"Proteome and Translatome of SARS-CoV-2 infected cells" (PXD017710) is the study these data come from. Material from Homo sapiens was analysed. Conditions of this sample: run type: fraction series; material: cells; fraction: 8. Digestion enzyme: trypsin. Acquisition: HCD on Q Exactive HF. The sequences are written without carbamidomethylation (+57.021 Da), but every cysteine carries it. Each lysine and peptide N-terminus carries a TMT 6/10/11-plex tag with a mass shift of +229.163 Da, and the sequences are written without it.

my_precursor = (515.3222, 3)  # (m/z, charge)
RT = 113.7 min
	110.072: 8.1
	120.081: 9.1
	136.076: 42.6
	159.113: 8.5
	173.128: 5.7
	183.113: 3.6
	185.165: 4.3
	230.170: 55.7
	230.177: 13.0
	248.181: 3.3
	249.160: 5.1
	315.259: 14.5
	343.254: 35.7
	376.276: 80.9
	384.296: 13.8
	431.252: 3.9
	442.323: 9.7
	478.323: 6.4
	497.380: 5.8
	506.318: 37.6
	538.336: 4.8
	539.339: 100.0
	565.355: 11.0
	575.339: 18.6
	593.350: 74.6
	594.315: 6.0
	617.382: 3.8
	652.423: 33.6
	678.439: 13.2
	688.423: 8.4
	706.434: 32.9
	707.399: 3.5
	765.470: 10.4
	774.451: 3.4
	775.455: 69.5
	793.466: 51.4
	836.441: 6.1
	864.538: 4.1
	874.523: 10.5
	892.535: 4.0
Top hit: LYSLSVLYK - 0.99
Modifications: only the fixed ones; Formula: C69[13C]8H124N12[15N]2O18; Monoisotopic mass: 1542.9427 Da; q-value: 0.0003; Organism: Homo sapiens
Annotated peaks: 376.276 y1+, 539.339 y2+, 652.423 y3+, 343.254 b1+, 506.318 b2+, 593.350 b3+, 706.434 b4+, 793.466 b5+, 892.535 b6+, 575.339 b3-H2O+, 688.423 b4-H2O+, 775.455 b5-H2O+, 874.523 b6-H2O+, 315.259 a1+, 478.323 a2+, 565.355 a3+, 678.439 a4+, 765.470 a5+, 864.538 a6+, 136.076 immonium Y, 230.170 cleaved tag